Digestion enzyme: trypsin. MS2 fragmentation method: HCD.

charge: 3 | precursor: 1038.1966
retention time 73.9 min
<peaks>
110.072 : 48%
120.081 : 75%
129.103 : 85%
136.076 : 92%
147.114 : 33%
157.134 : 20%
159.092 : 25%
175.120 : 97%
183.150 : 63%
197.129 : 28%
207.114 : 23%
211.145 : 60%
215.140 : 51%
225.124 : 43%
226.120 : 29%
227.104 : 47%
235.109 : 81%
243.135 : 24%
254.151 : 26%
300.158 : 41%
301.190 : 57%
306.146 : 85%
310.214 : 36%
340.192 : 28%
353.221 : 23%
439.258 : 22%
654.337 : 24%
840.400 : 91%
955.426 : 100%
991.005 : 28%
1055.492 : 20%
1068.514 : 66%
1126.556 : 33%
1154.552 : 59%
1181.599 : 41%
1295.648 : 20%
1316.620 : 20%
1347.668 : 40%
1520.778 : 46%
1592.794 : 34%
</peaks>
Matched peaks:
110.072	imm H
136.076	imm Y
175.120	y(1)
183.150	PI-CO internal
197.129	VP internal
207.114	a(2)
211.145	PI internal
215.140	EI-CO internal
225.124	EI-H2O internal
227.104	EP internal
235.109	b(2)
243.135	EI internal
306.146	b(3)
310.214	LVP internal
439.258	PIVE internal
654.337	y(5)
840.400	y(7)
955.426	y(8)
1055.492	b(10)
1068.514	y(9)
1126.556	a(11)
1154.552	b(11)
1181.599	y(10)
1295.648	y(23)-NH3²⁺
1347.668	y(24)²⁺
1520.778	y(13)
1592.794	b(15)
Leading candidate: YAAISQDNGLVPIVEPEILLDGEHNIDR with a sodium ion in place of a proton (+21.982 Da); the site is not settled, probability 40%